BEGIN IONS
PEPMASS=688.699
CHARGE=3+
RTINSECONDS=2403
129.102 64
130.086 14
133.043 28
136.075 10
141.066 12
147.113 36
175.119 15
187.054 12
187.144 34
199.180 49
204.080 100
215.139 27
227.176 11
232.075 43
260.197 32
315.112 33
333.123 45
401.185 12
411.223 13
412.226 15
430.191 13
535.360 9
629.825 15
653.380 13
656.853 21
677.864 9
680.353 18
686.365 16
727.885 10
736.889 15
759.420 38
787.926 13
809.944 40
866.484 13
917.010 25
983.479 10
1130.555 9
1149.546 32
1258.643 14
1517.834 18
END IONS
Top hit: C(+57.02)ATITPDEKRVEEFKLK - high, 99%
Modifications: carbamidomethylation on C1
Molecular formula: C90H150N24O29S
Taxon: Homo sapiens
Precursor neutral mass: 2063.075 Da
Order not fixed by the main ion series: C1-A2, P6-D7, E8-E13, F14-K15
Assigned peaks: 129.102 (y1-H2O), 130.086 (y1-NH3), 133.043 (a1), 147.113 (y1), 187.144 (internal-TI-CO), 204.080 (a2), 215.139 (internal-TI), 232.075 (b2), 260.197 (y2), 315.112 (b3-H2O), 333.123 (b3), 535.360 (y4), 653.380 (y10^2+), 759.420 (y12^2+), 809.944 (y13^2+), 866.484 (y14^2+), 917.010 (y15^2+), 1517.834 (y12)

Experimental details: The sample originates from Homo sapiens. The sample: clinical group: histologically normal; time: fetal; material: ovary; extract: basic reversed-phase peptide fractionation; method: basic reversed-phase fractionation, LTQ Orbitrap Elite; fraction: 03. Enzymatic digestion was performed using trypsin. The peptide ions were fragmented by HCD.